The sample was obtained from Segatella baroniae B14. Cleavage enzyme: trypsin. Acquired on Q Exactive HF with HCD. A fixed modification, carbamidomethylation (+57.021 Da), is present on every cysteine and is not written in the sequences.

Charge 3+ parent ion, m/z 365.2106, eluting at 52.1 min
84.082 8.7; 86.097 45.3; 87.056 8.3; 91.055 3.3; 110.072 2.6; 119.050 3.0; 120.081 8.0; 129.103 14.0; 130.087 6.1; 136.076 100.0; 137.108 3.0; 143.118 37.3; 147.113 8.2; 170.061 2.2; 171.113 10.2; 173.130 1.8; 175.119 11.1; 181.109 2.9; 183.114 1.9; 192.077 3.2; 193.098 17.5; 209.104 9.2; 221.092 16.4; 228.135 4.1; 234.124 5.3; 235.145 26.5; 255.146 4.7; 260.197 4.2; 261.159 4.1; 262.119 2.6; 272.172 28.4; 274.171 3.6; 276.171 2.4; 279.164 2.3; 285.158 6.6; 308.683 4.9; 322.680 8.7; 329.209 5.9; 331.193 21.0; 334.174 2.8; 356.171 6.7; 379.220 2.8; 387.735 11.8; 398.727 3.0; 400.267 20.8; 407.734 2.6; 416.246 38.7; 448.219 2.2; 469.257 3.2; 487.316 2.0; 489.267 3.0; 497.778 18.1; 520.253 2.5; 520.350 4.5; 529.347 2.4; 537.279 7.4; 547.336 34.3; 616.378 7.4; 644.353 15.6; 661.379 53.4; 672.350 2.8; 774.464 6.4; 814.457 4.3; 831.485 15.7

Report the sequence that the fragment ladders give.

Precursor (3+) at m/z 365.2106: neutral mass 1092.610 Da.

y ions in order from the C-terminus, measured from water plus a proton (19.018):
y1 175.119: +156.101 = R
y2 272.172: +97.053 = P
y3 400.267: +128.095 = K
y4 547.336: +147.069 = F
y5 661.379: +114.043 = N
y6 774.464: +113.085 = L/I
y7 831.485: +57.021 = G
End of the y ladder to MH+: 262.13 = a gap that may be V + Y (this step gives no order)

These steps get as far as <262.13>GLNFKPR, leaving the gaps open. Leu and Ile weigh the same, so both are written L.

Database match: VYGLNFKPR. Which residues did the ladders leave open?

- VY: calculated 262.132, observed 262.13
Its calculated mass is 1092.608 Da, and the precursor gives 1092.610.

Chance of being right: 0.99
Labelled peaks: Imm-Y = 136.076; y5 = 661.379; Imm-L/I = 86.097; y7++ = 416.246; GL-CO internal = 143.118; y4 = 547.336; y2 = 272.172; a2 = 235.145; y5++ = 331.193; y3 = 400.267; y8++ = 497.778; YG-CO internal = 193.098; YG internal = 221.092; y7 = 831.485; y5-NH3 = 644.353; y6++ = 387.735; y1 = 175.119; GL internal = 171.113; y5-NH3++ = 322.680; Imm-K-NH3 = 84.082; Imm-N = 87.056; Imm-F = 120.081; GLN internal = 285.158; y6 = 774.464; NF-CO internal = 234.124; y2-NH3 = 255.146; y7-NH3 = 814.457; LN internal = 228.135; y4++ = 274.171; y8-NH3++ = 489.267; y6-NH3++ = 379.220; YGL internal = 334.174; y7-NH3++ = 407.734; NF internal = 262.119; FK internal = 276.171; YGLN internal = 448.219